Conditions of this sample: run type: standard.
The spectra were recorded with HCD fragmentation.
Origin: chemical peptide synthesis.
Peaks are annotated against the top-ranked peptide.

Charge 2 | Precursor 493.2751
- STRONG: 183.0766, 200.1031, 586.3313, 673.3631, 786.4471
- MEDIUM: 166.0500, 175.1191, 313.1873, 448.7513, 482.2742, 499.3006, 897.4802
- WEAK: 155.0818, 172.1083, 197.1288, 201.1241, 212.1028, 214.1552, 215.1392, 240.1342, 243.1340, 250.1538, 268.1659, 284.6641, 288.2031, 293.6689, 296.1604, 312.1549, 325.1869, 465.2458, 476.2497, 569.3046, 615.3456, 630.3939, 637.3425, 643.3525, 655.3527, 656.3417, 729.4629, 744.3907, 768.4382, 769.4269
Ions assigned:
| m/z | ion |
|---|---|
| 175.1191 | y1 +R |
| 288.2031 | y2 +L |
| 499.3006 | y4 +PN |
| 250.1538 | y4(2+) |
| 586.3313 | y5 +S |
| 293.6689 | y5(2+) |
| 673.3631 | y6 +S |
| 786.4471 | y7 +I |
| 200.1031 | b2 +AQ |
| 313.1873 | b3 +I |
| 482.2742 | y4-NH3 |
| 569.3046 | y5-NH3 |
| 284.6641 | y5-H2O(2+) |
| 655.3527 | y6-H2O |
| 656.3417 | y6-NH3 |
| 768.4382 | y7-H2O |
| 769.4269 | y7-NH3 |
| 897.4802 | y8-NH3 |
| 448.7513 | y8-H2O(2+) |
| 183.0766 | b2-NH3 |
| 296.1604 | b3-NH3 |
| 172.1083 | a2 |
| 201.1241 | IS internal |
| 212.1028 | PN internal |
| 325.1869 | PNL internal |
Best hit: AQISSPNLR 0.99
Modified residues: none; Molecular formula: C41H72N14O14; Theoretical neutral mass: 984.5352 Da; Error: +0.4 ppm; Neutral mass: 984.536 Da; Residues the ladder does not order: A1-Q2, P6-N7